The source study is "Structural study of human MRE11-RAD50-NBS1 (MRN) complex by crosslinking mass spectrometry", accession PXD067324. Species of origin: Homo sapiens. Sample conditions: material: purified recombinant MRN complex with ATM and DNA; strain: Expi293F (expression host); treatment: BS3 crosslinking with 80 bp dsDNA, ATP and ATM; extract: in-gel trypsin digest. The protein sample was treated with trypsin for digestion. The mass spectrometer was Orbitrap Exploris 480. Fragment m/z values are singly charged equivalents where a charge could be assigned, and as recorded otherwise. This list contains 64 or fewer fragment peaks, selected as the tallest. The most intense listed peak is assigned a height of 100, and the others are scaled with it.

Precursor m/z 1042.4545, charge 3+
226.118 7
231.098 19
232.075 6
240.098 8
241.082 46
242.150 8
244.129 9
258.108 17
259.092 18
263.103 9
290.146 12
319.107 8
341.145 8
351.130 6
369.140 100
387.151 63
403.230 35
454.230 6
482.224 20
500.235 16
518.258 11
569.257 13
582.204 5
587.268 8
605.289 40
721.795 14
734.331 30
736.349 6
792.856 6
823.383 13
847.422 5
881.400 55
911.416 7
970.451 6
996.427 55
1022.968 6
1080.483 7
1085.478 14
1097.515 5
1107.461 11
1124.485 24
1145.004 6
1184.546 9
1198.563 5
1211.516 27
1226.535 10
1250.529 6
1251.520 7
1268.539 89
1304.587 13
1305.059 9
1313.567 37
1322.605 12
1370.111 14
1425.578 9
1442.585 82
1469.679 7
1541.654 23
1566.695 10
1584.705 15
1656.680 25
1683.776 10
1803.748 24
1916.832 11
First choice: EEQLSSYEDKLFDVC(+71.04)GSQDFESDLDR
Confidence: probable, 90%
Modifications: propionamide on C15 | Intensity explained: 90% | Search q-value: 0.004 | Neutral mass: 3124.342 Da | Order not shown by the fragments: D25-R26
Interpreted peaks: 231.098 a2; 232.075 int C(+71.04)G; 240.098 int EQ-H2O; 241.082 b2-H2O; 242.150 int QL; 244.129 int DK; 258.108 int EQ; 259.092 b2; 263.103 int FD; 290.146 y2; 319.107 int C(+71.04)GS; 369.140 b3-H2O; 387.151 b3; 403.230 y3; 482.224 b4-H2O; 500.235 b4; 518.258 y4; 569.257 b5-H2O; 587.268 b5; 605.289 y5; 721.795 y12(2+); 734.331 y6; 792.856 b13(2+); 881.400 y7; 996.427 y8; 1022.968 y17(2+); 1080.483 y18(2+); 1107.461 y9-NH3; 1124.485 y9; 1145.004 y19(2+); 1211.516 y10; 1226.535 y20(2+); 1250.529 y11-H2O; 1251.520 y11-NH3; 1268.539 y11; 1305.059 y22-NH3(2+); 1313.567 y22(2+); 1322.605 b11; 1370.111 y23(2+); 1442.585 y12; 1469.679 b12; 1541.654 y13; 1566.695 b13-H2O; 1584.705 b13; 1656.680 y14; 1683.776 b14; 1803.748 y15; 1916.832 y16